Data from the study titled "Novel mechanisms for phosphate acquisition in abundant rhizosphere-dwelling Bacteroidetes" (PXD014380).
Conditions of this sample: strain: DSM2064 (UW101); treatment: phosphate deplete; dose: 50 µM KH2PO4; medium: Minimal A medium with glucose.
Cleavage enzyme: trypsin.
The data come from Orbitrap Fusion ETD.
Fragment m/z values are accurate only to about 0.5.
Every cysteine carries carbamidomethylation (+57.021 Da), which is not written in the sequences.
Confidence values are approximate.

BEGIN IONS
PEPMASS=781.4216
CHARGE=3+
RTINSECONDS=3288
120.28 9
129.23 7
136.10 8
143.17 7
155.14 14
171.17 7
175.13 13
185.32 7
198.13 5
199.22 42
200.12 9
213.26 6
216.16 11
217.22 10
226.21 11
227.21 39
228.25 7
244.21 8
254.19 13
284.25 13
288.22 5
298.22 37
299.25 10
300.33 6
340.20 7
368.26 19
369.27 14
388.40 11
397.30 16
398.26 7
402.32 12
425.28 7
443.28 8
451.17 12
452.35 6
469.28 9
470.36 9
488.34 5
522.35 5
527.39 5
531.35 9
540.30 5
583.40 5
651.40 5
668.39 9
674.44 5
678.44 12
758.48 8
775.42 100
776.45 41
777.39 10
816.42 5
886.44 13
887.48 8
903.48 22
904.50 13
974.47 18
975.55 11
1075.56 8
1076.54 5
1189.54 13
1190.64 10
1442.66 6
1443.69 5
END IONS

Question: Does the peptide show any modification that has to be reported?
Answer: No reportable modification.

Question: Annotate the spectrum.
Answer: imm(F) (120.28), y1 (175.13), a2 (199.22), b2 (227.21), y2 (288.22), b3 (298.22), y6 2+ (388.40), b4 (397.30), y3 (402.32), y4 (531.35), y5 or b7-H2O (678.44), y6-NH3 (758.48), y6 (775.42), y6 M+1 (776.45), y7-NH3 (886.44), y7-NH3 M+1 (887.48), y7 (903.48), y7 M+1 (904.50), y8 (974.47), y8 M+1 (975.55), y9 (1075.56), y9 M+1 (1076.54), y10 (1189.54), y10 M+1 (1190.64), y13 (1442.66), y13 M+1 (1443.69)

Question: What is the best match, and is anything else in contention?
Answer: IIAVLDAGFPGVNTAQPFENLR
Chance of being right: 99%
Alternative assignments: -

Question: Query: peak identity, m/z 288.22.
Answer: The peak at m/z 288.22 is assigned to y2, which represents the last 2 residues (LR), charge 1+.

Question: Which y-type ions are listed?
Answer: y1, y2, y3, y4, y6, y7, y8, y9, y10 and y13.

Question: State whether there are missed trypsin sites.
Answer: No missed sites.

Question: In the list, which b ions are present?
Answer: b2, b3 and b4.